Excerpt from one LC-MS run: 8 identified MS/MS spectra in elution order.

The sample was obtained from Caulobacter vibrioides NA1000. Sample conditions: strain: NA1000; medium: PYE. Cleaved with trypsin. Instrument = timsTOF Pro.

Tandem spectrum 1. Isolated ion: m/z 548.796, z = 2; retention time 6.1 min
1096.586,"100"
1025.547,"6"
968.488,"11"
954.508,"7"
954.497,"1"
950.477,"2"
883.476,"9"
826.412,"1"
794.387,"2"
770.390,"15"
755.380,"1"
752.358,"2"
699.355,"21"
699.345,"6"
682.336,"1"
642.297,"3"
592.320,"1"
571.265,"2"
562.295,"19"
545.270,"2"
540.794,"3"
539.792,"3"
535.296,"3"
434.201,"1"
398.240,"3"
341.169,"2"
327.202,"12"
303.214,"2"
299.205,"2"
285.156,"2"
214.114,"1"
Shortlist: {"AAALAHGSDRK": "high"}
Assigned peaks: a4 at 299.205, y2 at 303.214, b4 at 327.202, b5 at 398.240, b6 at 535.296, precursor-H2O++ at 539.792, y5-NH3 at 545.270, y5 at 562.295, b7 at 592.320, y6 at 699.355, y7 at 770.390, b9 at 794.387, y8 at 883.476, b10 at 950.477, y9 at 954.508, y10 at 1025.547, precursor at 1096.586

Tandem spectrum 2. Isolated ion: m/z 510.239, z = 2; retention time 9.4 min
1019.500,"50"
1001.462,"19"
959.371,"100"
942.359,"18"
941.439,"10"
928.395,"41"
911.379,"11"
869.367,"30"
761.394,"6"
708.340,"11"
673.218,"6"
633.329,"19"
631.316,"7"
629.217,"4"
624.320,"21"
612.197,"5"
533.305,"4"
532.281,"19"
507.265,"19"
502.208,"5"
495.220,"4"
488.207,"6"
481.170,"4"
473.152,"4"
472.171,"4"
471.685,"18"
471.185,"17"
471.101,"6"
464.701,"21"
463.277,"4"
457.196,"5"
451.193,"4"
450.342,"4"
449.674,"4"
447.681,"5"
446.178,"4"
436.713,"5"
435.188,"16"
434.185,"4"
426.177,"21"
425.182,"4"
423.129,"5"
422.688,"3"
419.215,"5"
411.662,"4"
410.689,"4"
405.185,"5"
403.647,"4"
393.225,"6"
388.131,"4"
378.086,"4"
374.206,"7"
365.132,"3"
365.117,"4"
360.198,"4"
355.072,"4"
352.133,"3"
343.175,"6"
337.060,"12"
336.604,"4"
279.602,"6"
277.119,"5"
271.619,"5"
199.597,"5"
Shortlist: {"(ac)-SEQTGTQAR": "fairly high"}
Assigned peaks: y8-H2O++ at 436.713, b4 at 488.207, y5 at 532.281, y6 at 633.329, y7 at 761.394

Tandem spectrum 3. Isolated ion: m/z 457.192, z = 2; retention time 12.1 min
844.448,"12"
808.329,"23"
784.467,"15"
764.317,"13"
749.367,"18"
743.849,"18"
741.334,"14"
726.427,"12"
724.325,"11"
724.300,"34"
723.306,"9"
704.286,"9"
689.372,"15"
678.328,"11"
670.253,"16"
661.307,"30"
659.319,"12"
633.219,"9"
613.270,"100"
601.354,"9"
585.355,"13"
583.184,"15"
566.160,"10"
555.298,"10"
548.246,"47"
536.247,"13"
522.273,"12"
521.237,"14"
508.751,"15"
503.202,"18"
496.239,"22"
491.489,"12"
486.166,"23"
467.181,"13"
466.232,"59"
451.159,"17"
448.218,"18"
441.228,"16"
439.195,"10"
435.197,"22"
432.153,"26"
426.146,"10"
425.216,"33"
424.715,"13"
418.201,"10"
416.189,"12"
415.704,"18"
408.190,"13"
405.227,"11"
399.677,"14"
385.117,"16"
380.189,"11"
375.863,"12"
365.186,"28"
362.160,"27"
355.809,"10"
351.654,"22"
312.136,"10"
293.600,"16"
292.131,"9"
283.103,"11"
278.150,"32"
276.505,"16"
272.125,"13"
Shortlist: {"DGQM(ox)TSMK": "high"}
Assigned peaks: y2 at 278.150, b3-H2O at 283.103, y6-H2O++ at 362.160, y3 at 365.186, y7++ at 399.677, y4-H2O at 448.218, y4 at 466.232, y5 at 613.270, y6-NH3 at 724.300, y6 at 741.334

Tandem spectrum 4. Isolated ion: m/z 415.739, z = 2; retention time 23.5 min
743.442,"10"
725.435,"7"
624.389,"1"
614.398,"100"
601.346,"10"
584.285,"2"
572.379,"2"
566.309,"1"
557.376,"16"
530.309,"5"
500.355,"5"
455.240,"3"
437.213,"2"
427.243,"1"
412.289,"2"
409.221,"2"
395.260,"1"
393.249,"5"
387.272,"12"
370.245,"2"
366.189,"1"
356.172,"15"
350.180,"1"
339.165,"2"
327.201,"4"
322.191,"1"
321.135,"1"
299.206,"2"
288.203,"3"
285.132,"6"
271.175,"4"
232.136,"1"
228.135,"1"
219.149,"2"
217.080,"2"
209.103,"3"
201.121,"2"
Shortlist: {"SEGGLVLR": "high"}
Assigned peaks: b2 at 217.080, internal GGL at 228.135, y2-NH3 at 271.175, y2 at 288.203, internal GGLV at 327.201, y3-NH3 at 370.245, y3 at 387.272, y4 at 500.355, y5 at 557.376, y6 at 614.398, y7-H2O at 725.435, y7 at 743.442

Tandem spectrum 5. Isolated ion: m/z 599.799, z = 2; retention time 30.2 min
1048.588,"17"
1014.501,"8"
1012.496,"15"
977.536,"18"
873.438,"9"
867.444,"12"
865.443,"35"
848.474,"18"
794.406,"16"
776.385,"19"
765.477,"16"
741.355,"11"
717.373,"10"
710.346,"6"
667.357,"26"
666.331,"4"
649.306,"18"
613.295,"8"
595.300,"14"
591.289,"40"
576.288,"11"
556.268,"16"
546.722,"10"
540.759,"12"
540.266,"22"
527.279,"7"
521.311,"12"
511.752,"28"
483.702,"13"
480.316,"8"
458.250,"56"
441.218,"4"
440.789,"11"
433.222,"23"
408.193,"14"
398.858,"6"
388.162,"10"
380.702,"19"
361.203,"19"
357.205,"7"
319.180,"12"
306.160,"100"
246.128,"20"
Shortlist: {"WFAQAHPWR": "high"}
Assigned peaks: a2 at 306.160, y2 at 361.203, y7++ at 433.222, y3-NH3 at 441.218, y3 at 458.250, precursor-NH3++ at 591.289, y4 at 595.300, b6 at 741.355, y6 at 794.406, y7 at 865.443, y8 at 1012.496

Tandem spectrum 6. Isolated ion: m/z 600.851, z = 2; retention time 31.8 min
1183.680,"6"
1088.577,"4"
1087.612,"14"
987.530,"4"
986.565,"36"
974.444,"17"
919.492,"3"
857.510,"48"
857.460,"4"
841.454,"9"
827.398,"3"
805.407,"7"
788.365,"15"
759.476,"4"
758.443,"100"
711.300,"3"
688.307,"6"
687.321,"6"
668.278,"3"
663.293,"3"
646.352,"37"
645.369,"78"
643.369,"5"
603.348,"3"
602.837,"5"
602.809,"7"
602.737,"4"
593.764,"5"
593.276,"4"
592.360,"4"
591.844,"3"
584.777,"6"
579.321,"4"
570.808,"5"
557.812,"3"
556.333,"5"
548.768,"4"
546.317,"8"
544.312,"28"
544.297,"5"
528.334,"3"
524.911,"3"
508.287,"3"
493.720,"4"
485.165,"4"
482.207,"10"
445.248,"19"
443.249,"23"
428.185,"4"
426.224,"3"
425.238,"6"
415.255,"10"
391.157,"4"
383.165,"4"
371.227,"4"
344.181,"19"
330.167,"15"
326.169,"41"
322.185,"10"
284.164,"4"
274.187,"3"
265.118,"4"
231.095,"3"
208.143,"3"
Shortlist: {"ITEVITVNGVR": "high"}
Assigned peaks: y2 at 274.187, b3-H2O at 326.169, internal TEV at 330.167, b3 at 344.181, a4 at 415.255, b4-H2O at 425.238, b4 at 443.249, y4 at 445.248, y5 at 544.312, b5 at 556.333, precursor-H2O++ at 591.844, y6 at 645.369, y7 at 758.443, y8 at 857.510, y9 at 986.565, y10 at 1087.612

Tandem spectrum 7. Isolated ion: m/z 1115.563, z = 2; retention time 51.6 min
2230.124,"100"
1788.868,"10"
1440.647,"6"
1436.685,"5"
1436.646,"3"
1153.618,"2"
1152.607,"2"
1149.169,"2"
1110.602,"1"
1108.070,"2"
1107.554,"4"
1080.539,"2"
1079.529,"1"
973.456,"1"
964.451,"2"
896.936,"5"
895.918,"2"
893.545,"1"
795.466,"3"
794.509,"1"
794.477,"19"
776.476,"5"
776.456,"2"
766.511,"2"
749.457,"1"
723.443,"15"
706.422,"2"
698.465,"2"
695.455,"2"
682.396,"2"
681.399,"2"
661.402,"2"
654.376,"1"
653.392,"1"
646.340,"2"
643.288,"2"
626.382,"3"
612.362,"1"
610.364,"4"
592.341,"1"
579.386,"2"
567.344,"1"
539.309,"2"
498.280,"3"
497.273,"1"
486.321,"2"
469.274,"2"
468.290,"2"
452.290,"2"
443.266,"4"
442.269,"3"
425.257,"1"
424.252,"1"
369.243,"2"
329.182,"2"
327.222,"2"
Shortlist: {"LASGLPALAPC(cam)TPTGC(cam)MMLIR": "fairly high"}
Assigned peaks: b4 at 329.182, b5-H2O at 424.252, b5 at 442.269, b6 at 539.309, b7-H2O at 592.341, b7 at 610.364, y5-NH3 at 646.340, b8 at 723.443, b9-H2O at 776.476, b9 at 794.477, y8-NH3 at 964.451, b12 at 1152.607, b12 iso1 at 1153.618, y12 at 1436.646, y16 at 1788.868, precursor at 2230.124

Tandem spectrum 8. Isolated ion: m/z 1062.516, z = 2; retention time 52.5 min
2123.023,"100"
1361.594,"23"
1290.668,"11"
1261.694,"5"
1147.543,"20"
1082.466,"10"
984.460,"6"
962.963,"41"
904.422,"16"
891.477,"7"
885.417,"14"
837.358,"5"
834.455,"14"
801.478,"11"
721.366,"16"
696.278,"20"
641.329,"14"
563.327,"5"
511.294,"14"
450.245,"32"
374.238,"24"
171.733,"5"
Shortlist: {"EAPVIMC(cam)TSEATAEAIFGAR": "fairly high"}
Assigned peaks: y4 at 450.245, y5 at 563.327, b6 at 641.329, y8 at 834.455, b13 at 1361.594